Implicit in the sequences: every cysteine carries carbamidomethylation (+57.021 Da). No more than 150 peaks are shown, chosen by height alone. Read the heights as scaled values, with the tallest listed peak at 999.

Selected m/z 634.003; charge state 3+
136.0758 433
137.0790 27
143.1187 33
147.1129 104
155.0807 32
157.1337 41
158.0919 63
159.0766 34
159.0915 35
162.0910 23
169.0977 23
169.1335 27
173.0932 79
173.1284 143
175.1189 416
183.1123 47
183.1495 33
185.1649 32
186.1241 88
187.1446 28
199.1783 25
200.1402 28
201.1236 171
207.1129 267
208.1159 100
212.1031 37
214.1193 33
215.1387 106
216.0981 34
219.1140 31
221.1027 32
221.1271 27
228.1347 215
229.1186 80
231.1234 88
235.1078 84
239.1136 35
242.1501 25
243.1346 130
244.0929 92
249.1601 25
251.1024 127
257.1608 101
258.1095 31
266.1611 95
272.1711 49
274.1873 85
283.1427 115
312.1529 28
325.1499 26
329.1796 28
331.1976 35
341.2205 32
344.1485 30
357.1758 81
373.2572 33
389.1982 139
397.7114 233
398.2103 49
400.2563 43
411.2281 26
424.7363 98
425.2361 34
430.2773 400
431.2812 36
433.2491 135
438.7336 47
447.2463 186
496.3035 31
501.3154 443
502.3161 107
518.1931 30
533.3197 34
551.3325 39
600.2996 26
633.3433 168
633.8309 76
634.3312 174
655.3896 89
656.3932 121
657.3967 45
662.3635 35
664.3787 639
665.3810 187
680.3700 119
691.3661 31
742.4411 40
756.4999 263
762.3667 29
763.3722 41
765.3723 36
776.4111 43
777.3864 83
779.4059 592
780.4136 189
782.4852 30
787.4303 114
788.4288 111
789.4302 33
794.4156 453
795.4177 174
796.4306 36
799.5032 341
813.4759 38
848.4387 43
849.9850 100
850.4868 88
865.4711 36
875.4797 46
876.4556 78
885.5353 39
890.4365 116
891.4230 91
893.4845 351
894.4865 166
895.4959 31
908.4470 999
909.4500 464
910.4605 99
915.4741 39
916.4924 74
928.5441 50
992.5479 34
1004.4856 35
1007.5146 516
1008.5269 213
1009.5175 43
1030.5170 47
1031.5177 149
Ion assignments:
136.0758 Imm-Y
137.0790 Imm-Y+i
155.0807 int(TA-H2O)
158.0919 y1-NH3
173.0932 int(TA)
175.1189 y1
186.1241 int(NV-CO)
201.1236 int(VE-CO)
207.1129 int(YA-CO)
208.1159 int(YA-CO)+i
214.1193 int(NV)
215.1387 int(LE-CO)
216.0981 int(EN-CO)
221.1027 int(HT-H2O)
228.1347 int(AGV)
229.1186 int(VE)
235.1078 int(YA)
239.1136 int(HT)
243.1346 int(LE)
244.0929 int(EN)
257.1608 y2-NH3
266.1611 b2
274.1873 y2
357.1758 int(LEN)
373.2572 y3
389.1982 b7-NH3^2
397.7114 b7^2
398.2103 b7^2+i
430.2773 y4
431.2812 y4+i
438.7336 b8-NH3^2
447.2463 b8^2
501.3154 y5
502.3161 y5+i
533.3197 b5-H2O
551.3325 b5
662.3635 b6-H2O
664.3787 y6
665.3810 y6+i
680.3700 b6
776.4111 b7-H2O
777.3864 b7-NH3
779.4059 y7
780.4136 y7+i
794.4156 b7
795.4177 b7+i
875.4797 b8-H2O
876.4556 b8-NH3
890.4365 y8-H2O
891.4230 y8-NH3
893.4845 b8
894.4865 b8+i
895.4959 b8+2i
908.4470 y8
909.4500 y8+i
910.4605 y8+2i
992.5479 b9
1007.5146 y9
1008.5269 y9+i
Candidate sequences:
1. KHTALENVVEDYAGVVR, 99%
Calculated monoisotopic mass: 1898.9850 Da | Share of listed intensity explained: 70% | Order taken from the database: K1-H2, T3-L5

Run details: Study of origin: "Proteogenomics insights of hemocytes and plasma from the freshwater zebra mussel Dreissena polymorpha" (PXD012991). The sample was sourced from Dreissena polymorpha. The protein sample was treated with trypsin for digestion. For these measurements the instrument was Q Exactive.